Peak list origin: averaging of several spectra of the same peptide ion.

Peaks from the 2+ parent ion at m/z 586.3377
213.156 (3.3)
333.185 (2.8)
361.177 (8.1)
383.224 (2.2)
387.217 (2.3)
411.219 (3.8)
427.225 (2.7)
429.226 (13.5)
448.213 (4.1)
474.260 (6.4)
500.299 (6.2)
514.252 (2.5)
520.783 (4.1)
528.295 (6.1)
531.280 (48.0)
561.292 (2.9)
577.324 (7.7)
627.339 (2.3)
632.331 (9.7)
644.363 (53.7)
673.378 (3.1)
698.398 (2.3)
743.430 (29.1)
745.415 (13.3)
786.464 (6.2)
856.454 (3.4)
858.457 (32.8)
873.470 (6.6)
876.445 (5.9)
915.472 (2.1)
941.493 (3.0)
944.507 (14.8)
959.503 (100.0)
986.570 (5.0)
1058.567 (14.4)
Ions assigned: 361.177 (y3 +GER) | 474.260 (y4 +I) | 531.280 (y5 +G) | 644.363 (y6 +L) | 743.430 (y7 +V) | 858.457 (y8 +D) | 959.503 (y9 +T) | 1058.567 (y10 +V) | 213.156 (b2 +LV) | 429.226 (b4 +TD) | 528.295 (b5 +V) | 698.398 (b7 +LG) | 514.252 (y5-NH3) | 627.339 (y6-NH3) | 941.493 (y9-H2O) | 520.783 (y10-H2O 2+) | 411.219 (b4-H2O) | 500.299 (a5) | 577.324 (prec-H2O 2+)
Top hit: LVTDVLGIGER - almost certain, 99%
Modified residues: none
Formula: C51H90N14O17
Share of listed intensity explained: 80%
Bond coverage: 8 of 10
Stretches of unproven order: G9-R11

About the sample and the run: Source species: Zea mays. Precursor fragmentation: CID.